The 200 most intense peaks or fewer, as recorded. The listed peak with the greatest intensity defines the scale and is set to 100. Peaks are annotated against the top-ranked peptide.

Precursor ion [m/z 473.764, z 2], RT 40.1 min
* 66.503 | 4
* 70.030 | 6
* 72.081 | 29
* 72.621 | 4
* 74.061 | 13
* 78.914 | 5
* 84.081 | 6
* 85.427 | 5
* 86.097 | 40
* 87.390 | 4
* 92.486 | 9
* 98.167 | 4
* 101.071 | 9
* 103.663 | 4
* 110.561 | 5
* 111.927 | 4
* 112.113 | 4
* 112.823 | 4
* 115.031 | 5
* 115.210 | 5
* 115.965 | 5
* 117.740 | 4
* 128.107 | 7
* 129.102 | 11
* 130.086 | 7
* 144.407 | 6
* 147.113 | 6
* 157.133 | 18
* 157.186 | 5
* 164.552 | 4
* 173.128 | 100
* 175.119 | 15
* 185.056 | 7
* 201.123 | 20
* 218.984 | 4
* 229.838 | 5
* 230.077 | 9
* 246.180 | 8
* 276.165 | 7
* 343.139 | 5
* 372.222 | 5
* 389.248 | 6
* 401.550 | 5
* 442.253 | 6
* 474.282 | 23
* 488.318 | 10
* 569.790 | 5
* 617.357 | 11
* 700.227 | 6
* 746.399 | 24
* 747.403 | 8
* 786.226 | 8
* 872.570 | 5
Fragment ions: y1 = 175.119; y2 = 276.165; y3 = 389.248; y4 = 488.318; y5 = 617.357; y6 = 746.399; b2 = 201.123; y3-NH3 = 372.222; a1 = 74.061; a2 = 173.128; immonium V = 72.081; immonium L/I = 86.097; y6 M+1 = 747.403
Suggested sequence: TVEEVLTR
Confidence: 99%
Elemental formula: C40H71N11O15 | Theoretical neutral mass: 945.5131 Da | Backbone bonds with an ion: 6 of 7 | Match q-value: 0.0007 | From protein: aldehyde dehydrogenase (NAD(+)) (ALDH2, A0A671XID6) | Organism: Sparus aurata | Order not shown by the fragments: T1-V2

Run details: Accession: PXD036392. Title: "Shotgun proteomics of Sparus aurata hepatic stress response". The biological material was derived from Sparus aurata. Label-free shotgun proteomics of gilthead seabream liver to characterise the hepatic stress response. Three separate trials (overcrowding, repeated net handling with air exposure, and hypoxia) each compared a control group with a challenged group in triplicate tanks, with two fish sampled per tank. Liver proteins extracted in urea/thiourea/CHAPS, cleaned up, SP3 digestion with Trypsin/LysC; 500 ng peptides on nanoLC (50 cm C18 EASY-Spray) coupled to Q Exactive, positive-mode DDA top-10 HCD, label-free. Proteolytic enzyme: trypsin. Data acquired on Q Exactive.